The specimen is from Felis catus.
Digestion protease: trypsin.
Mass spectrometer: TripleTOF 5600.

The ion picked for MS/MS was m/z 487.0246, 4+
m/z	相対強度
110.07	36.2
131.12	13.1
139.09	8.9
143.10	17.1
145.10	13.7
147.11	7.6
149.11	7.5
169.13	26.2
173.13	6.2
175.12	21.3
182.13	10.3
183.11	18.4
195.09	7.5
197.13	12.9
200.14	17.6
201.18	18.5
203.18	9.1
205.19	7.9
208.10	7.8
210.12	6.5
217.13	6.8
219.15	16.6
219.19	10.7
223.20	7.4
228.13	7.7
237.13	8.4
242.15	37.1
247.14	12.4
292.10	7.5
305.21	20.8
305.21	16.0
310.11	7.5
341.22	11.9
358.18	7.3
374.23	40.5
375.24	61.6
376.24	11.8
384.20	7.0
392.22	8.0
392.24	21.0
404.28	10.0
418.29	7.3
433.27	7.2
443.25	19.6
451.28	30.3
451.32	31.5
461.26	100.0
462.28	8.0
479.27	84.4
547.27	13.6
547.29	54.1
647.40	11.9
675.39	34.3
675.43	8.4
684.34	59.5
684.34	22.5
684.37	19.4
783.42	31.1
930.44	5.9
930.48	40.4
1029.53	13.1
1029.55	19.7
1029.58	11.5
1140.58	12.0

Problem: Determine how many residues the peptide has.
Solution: 15 residues.

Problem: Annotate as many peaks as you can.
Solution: {"110.07": "immonium H", "169.13": "int(PV-CO)", "175.12": "y1", "195.09": "int(HG)", "197.13": "int(PV)", "200.14": "int(QV-CO)", "219.15": "int(VF-CO)", "228.13": "int(QV)", "237.13": "int(VH)", "242.15": "int(LQ)", "247.14": "int(VF)", "310.11": "int(HGD)", "341.22": "int(VLQ)", "375.24": "y3", "384.20": "int(FVH)", "451.28": "a2", "461.26": "b2-H2O", "479.27": "b2", "547.29": "y5", "647.40": "a4", "675.39": "b4", "684.34": "y6", "783.42": "y7", "930.48": "y8", "1029.55": "y9", "1140.58": "y10-NH3"}

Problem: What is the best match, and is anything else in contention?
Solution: (itraq8)-SSPVLQVFVHGDSLR
Confidence in the match: confident

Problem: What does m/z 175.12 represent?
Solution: m/z 175.12: y1, the last residue (R), charge 1+.

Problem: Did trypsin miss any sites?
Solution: It has none.

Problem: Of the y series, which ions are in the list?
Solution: y1, y3, y5, y6, y7, y8 and y9.